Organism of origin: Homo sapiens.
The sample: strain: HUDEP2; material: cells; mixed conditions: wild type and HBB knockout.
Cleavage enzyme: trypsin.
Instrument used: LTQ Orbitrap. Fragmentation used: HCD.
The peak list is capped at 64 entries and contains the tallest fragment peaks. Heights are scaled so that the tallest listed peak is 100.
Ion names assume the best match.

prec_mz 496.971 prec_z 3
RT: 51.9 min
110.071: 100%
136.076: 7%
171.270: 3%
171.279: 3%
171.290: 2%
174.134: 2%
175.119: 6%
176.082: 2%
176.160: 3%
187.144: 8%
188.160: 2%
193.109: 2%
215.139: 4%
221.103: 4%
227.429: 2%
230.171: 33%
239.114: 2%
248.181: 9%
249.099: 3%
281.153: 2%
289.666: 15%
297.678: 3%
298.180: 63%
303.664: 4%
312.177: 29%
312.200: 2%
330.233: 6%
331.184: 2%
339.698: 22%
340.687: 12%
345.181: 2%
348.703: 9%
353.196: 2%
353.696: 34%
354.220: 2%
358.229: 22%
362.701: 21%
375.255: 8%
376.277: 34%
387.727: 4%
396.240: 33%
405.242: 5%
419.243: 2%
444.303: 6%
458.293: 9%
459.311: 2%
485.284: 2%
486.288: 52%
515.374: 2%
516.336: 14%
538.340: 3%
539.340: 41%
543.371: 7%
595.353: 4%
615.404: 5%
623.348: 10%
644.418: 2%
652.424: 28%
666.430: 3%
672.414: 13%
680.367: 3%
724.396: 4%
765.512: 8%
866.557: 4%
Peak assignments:
- imm(H), 110.071
- imm(Y), 136.076
- internal TL-28, 187.144
- internal TL, 215.139
- internal HT-18, 221.103
- whole tag, 230.171
- internal HT, 239.114
- b_3-17^2, 303.664
- b_3^2, 312.177
- a_1, 330.233
- b_4-18^2, 353.696
- b_1, 358.229
- b_4^2, 362.701
- y_1, 376.277
- b_5^2, 419.243
- a_2, 458.293
- b_2, 486.288
- y_2, 539.340
- a_3, 595.353
- b_3, 623.348
- y_3, 652.424
- b_4, 724.396
- y_4, 765.512
- y_5, 866.557
Best hit: [+229.1629]-QQHTLLYK[+229.1629] (prob. 99%)
Mods: a TMT 6/10/11-plex tag on the N-terminus and a TMT 6/10/11-plex tag on K8; Theoretical neutral mass: 1487.8866 Da; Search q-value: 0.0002; From protein: TLC domain-containing protein 3A (TLCD3A, Q8TBR7); Taxon: Homo sapiens; Neutral mass: 1487.891 Da; Order not fixed by the main ion series: none